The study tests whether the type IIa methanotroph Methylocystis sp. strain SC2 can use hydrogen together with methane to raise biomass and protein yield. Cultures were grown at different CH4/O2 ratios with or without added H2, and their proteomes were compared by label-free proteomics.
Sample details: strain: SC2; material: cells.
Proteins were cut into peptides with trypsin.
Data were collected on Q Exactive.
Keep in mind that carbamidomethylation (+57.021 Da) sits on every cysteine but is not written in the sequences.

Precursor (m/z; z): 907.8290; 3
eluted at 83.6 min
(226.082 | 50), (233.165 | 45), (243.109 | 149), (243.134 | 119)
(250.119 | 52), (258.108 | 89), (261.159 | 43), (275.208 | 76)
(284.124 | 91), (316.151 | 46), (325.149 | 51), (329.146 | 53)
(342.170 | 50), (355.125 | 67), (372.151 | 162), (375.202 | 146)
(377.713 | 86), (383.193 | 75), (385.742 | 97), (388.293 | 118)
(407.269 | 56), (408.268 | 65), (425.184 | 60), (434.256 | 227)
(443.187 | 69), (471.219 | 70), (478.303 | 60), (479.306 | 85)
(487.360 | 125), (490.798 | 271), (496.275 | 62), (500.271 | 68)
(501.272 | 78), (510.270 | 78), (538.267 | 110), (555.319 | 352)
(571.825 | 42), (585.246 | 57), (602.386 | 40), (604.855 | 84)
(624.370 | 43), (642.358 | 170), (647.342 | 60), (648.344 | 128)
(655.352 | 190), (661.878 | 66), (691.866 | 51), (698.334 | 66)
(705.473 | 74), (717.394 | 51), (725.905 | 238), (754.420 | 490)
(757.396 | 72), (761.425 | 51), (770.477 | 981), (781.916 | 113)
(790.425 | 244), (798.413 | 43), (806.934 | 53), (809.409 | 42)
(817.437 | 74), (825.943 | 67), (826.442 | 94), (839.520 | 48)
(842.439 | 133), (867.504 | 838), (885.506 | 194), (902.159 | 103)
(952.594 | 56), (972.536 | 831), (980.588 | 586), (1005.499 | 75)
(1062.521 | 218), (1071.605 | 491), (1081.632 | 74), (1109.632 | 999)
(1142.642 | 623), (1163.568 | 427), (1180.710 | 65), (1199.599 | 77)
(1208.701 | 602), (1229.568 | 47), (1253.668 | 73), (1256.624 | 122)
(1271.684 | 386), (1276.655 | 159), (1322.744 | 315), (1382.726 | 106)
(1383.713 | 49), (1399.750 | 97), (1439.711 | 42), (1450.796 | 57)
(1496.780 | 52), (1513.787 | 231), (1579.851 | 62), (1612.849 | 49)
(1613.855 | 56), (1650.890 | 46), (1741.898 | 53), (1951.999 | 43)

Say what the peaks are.
int NQ: 243.109
int LE: 243.134
int QE: 258.108
y2: 275.208
int DPA: 284.124
int QEA: 329.146
int NQE: 372.151
b7²⁺: 377.713
int PADV: 383.193
y7²⁺: 385.742
y3: 388.293
b8²⁺: 434.256
int NQEA: 443.187
int EVNQ: 471.219
y4: 487.360
b9²⁺: 490.798
int PADVL: 496.275
b10²⁺: 555.319
y11²⁺: 571.825
y5: 602.386
b11²⁺: 604.855
int PADVLK: 624.370
b6: 655.352
b12²⁺: 661.878
y13-NH3²⁺: 691.866
b13-NH3²⁺: 717.394
b13²⁺: 725.905
b7: 754.420
y14²⁺: 757.396
y7: 770.477
b14-NH3²⁺: 781.916
b14²⁺: 790.425
y15-NH3²⁺: 798.413
y15²⁺: 806.934
b15-NH3²⁺: 817.437
b15²⁺: 825.943
b15²⁺ iso1: 826.442
b8: 867.504
y8: 885.506
parent-NH3³⁺: 902.159
a9: 952.594
y9: 972.536
b9: 980.588
y10: 1071.605
a10: 1081.632
b10: 1109.632
y11: 1142.642
a11: 1180.710
b11: 1208.701
y12-H2O: 1253.668
y12: 1271.684
b12: 1322.744
y13-NH3: 1382.726
y13: 1399.750
b13: 1450.796
y14: 1513.787
b14: 1579.851
y15: 1612.849
y15 iso1: 1613.855
b15: 1650.890
y16: 1741.898
b18: 1951.999

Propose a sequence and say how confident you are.
RLQAGEVLLEVNQEAVSDPADVLKK
Posterior probability: 99%
Alternatives: n/a

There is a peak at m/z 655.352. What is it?
m/z: 655.352 | Ion: b6 | Description: the first 6 residues (RLQAGE), charge 1+

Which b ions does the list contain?
b6, b7, b8, b9, b10, b11, b12, b13, b14, b15 and b18.

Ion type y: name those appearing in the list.
y2, y3, y4, y5, y7, y8, y9, y10, y11, y12, y13, y14, y15 and y16.

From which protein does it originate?
Probable periplasmic serine endoprotease DegP-like (F7D13_16160, A0ABX6EM27, Methylocystis rosea), residues 441 to 465; the same sequence is also encoded elsewhere (other genes: 1).